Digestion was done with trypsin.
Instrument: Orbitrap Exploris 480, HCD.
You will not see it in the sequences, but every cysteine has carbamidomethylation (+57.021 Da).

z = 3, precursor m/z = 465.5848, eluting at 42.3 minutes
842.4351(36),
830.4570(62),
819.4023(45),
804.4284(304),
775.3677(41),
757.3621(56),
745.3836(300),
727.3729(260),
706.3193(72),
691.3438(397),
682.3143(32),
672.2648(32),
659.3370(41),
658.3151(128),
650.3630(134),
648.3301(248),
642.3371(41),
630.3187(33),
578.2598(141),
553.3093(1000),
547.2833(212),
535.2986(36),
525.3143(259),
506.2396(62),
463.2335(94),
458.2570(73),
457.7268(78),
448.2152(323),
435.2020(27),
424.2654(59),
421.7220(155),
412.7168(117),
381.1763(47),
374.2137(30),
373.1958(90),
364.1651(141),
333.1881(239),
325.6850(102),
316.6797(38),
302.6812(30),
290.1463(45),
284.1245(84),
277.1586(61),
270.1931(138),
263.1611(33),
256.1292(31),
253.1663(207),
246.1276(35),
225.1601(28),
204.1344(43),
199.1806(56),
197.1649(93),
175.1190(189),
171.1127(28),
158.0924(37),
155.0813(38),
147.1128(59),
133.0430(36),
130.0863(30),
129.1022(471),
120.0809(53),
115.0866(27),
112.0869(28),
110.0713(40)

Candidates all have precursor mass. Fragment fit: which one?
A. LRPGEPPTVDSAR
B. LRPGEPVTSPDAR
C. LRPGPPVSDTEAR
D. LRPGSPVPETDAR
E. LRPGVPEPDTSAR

LRPGEPPTVDSAR, option A.

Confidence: confident, 99%
Matched peaks:
175.1190  y1
333.1881  y3
448.2152  y4
547.2833  y5
648.3301  y6
745.3836  y7
373.1958  y7^2+
842.4351  y8
421.7220  y8^2+
270.1931  b2
424.2654  b4
553.3093  b5
277.1586  b5^2+
650.3630  b6
325.6850  b6^2+
374.2137  b7^2+
158.0924  y1-NH3
630.3187  y6-H2O
727.3729  y7-H2O
412.7168  y8-H2O^2+
506.2396  y10-NH3^2+
253.1663  b2-NH3
535.2986  b5-H2O
316.6797  b6-H2O^2+
830.4570  b8-H2O
525.3143  a5
155.0813  PG internal
284.1245  PGE internal
381.1763  PGEP internal
112.0869  imm R-NH3